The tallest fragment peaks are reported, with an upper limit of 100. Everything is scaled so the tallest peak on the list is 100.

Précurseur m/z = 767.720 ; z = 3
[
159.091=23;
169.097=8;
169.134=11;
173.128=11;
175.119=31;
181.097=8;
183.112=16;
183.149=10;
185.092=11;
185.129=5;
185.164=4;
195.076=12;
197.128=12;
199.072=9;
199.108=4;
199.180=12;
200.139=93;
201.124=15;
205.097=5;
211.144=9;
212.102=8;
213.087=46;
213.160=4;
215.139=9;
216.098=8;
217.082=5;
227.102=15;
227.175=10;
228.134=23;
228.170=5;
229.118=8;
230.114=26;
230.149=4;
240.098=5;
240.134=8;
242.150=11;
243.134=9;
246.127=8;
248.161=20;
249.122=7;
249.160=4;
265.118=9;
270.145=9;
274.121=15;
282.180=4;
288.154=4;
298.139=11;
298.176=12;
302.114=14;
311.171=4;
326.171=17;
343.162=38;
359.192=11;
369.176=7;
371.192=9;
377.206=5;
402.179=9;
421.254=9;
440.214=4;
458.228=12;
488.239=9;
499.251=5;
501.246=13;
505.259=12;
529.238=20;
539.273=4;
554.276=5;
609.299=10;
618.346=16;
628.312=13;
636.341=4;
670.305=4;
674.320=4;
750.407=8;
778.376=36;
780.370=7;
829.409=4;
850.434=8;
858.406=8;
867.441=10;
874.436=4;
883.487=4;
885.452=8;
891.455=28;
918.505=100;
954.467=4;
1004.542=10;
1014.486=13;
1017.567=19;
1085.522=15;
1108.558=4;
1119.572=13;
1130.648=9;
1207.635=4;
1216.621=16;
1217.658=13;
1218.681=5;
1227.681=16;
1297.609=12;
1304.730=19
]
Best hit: [Carbamidomethyl]-GLDWVKEEAPDILC[Carbamidomethyl]LQETK
Confidence: 0.75
Also possible: something unlisted, 0.25
Identified fragments:
ion	m/z
Imm-W	159.09
a2	200.14
b2	228.13
y2-H2O	230.15
y2	248.16
int(EAP)	298.14
int(PDI)	326.17
b3	343.16
y3-H2O	359.19
int(LQE)	371.19
y3	377.21
int(C[Carbamidomethyl]LQ)	402.18
int(KEEA)	458.23
y4-NH3	488.24
a4	501.25
y4	505.26
b4	529.24
y5	618.35
b5	628.31
y6	778.38
b7-H2O	867.44
y7-NH3	874.44
b7	885.45
y7	891.46
b16-NH3++	954.47
y8	1004.54
b8	1014.49
b9	1085.52
y9	1119.57
y10	1216.62
b11	1297.61

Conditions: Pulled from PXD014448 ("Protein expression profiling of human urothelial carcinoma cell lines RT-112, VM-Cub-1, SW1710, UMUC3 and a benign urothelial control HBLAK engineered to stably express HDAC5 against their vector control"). Taxon: Homo sapiens. Recorded for this sample: strain: UM-UC-3; material: cultured cells; genotype: HDAC5 overexpression (lentiviral); health: urothelial carcinoma; medium: DMEM GlutaMAX with 10% fetal calf serum. The proteins were cleaved with trypsin. MS instrument: Q Exactive | fragmentation: HCD.